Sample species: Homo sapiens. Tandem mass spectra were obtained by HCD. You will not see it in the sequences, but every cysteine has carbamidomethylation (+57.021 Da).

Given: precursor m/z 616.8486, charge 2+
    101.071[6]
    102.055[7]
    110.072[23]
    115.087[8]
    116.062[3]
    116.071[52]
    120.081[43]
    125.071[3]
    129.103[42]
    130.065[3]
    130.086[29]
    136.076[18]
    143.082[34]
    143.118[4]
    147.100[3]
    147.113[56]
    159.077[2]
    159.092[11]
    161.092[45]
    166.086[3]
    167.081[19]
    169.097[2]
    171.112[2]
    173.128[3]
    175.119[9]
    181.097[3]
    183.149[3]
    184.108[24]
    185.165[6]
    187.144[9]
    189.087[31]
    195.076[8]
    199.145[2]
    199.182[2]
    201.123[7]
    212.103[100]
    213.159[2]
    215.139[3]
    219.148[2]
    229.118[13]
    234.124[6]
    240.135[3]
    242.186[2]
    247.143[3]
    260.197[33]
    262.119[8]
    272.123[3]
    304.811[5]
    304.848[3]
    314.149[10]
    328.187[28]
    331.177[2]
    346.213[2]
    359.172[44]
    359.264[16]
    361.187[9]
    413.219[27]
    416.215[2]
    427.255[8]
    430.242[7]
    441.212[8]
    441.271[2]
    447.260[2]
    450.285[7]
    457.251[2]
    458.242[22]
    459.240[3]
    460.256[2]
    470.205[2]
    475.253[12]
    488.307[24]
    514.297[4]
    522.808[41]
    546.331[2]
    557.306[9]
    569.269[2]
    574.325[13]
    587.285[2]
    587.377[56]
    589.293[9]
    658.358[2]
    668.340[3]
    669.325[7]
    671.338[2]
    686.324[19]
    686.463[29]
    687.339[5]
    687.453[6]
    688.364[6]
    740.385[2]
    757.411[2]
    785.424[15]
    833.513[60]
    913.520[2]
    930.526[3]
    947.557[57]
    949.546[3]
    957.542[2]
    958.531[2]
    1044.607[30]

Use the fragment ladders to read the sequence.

For the precursor at m/z 616.8486 in charge state 2+, the neutral mass is 1231.683 Da.

Reading the y ions from the C-terminus, with water plus a proton (19.018) as the start:
y1 147.113: +128.095 = K
y2 260.197: +113.084 = L/I
y3 359.264: +99.067 = V
y4 488.307: +129.043 = E
y5 587.377: +99.070 = V
y7 833.513: +246.136 = a gap consistent with F + V
y8 947.557: +114.044 = N
y9 1044.607: +97.050 = P
From the final y ion to the whole peptide (MH+): 188.08 = a gap consistent with S + T

The steps fix {188.08}PN{246.136}VEVLK, where a mass stands for residues that they leave open. Mass does not tell L from I, so L stands for either.

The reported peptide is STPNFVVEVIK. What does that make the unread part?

ST accounts for the 188.08 gap (calc. 188.080).
FV accounts for the 246.136 gap (calc. 246.137).
Peptide mass: 1231.681 Da (calculated).

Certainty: near certain
Fragment matches: 147.11 y1, 260.20 y2, 359.26 y3, 488.31 y4, 587.38 y5, 833.51 y7, 947.56 y8, 1044.61 y9, 522.81 y9++, 189.09 b2, 129.10 y1-H2O, 130.09 y1-NH3, 242.19 y2-H2O, 930.53 y8-NH3, 514.30 y9-NH3++, 161.09 a2, 328.19 internal VVE, 346.21 internal FVV, 359.17 internal PNF, 361.19 internal NFV, 427.26 internal VVEV, 441.27 internal VEVI, 458.24 internal PNFV, 460.26 internal NFVV, 475.25 internal FVVE, 557.31 internal PNFVV, 102.06 imm(E), 120.08 imm(F)